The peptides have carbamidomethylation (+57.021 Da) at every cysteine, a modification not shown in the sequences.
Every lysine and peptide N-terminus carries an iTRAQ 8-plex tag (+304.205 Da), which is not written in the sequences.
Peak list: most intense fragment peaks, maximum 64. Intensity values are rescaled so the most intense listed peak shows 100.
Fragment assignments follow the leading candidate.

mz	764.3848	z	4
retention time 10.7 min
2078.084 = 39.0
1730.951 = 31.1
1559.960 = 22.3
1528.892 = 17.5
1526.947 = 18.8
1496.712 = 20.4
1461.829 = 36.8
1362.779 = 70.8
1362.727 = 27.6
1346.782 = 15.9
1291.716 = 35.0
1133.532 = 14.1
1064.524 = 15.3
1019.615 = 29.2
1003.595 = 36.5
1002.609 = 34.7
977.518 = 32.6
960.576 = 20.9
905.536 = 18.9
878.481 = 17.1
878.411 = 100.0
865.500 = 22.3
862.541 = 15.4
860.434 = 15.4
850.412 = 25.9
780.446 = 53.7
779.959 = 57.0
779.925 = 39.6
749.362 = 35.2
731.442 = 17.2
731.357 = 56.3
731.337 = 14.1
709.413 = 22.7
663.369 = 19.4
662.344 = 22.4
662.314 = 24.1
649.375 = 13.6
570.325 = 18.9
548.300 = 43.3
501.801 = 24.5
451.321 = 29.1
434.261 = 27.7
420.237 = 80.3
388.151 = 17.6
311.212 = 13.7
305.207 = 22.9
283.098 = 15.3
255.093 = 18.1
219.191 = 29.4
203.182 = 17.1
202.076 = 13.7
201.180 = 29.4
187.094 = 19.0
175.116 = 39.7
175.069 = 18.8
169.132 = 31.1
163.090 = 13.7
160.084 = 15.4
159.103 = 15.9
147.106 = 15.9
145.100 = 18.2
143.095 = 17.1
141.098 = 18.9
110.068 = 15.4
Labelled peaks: y(1) 175.116, y(6) 570.325, y(10) 1019.615, y(13) 1291.716, y(14) 1362.779, y(15) 1461.829, y(16)^2+ 779.959, y(22) 2078.084, b(1) 420.237, b(2) 548.300, b(3) 662.344, b(4) 749.362, b(5) 878.411, b(7) 1064.524, y(7)-17 709.413, y(9)-17 905.536, y(10)-17^2+ 501.801, b(4)-18 731.357, b(8)-18 1133.532
Candidate peptides: {"DQNSEVSSSSGNPVAASNPPVRPAGLGR": "99%"}
Calculated monoisotopic mass: 3053.5433 Da; Precursor error: -10.9 ppm; Share of listed intensity explained: 43%; Cleavages seen: 14 of 27; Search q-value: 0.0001; Order taken from the database: S8-N12, A16-N18, P19-R22, P23-G27

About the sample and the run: The specimen is from Arachis hypogaea. The protein sample was treated with trypsin for digestion. The instrument in this experiment was TripleTOF 5600.